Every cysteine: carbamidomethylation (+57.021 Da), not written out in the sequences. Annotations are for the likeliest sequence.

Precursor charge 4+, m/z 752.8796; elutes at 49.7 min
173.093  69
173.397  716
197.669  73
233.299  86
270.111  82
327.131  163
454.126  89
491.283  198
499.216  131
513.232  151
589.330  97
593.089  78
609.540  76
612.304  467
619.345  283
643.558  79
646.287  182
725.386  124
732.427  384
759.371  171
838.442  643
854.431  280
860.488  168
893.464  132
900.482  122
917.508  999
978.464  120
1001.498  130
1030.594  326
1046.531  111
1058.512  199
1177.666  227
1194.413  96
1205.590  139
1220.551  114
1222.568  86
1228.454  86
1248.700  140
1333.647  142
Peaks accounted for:
491.28 → y5
619.35 → y6
732.43 → y7
860.49 → y8
917.51 → y9
1030.59 → y10
1177.67 → y11
589.33 → y11 2+
1248.70 → y12
838.44 → y16 2+
173.09 → b2
513.23 → b6
612.30 → b7
725.39 → b8
854.43 → b9
1001.50 → b10
1058.51 → b11
1205.59 → b12
1333.65 → b13
900.48 → y9-NH3
893.46 → y17-H2O 2+
270.11 → b3-H2O
327.13 → PND internal
499.22 → PNDTA internal
646.29 → PNDTAF internal
ID: ATN[Deamidated]PGAVLEFGFQPNDTAFLGQLQSSGIK
ID confidence: 95%
Modified residues: deamidation on N3
Formula: C135H206N34O44
Calculated mass: 3007.4927 Da
Error: -1.1 ppm
Bond coverage: 17 of 28
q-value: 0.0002
Protein's organism: Ferrimicrobium acidiphilum
Residues whose order the peaks leave open: A1-T2, N3-A6, P14-T17, S25-K29

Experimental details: Taxon: Ferrimicrobium acidiphilum DSM 19497. Experimental condition: run type: fraction series; strain: DSM 19497; material: cells; fraction: basic reverse phase fraction 02. The enzyme used for digestion was trypsin. Recorded with HCD fragmentation (instrument: Orbitrap Fusion).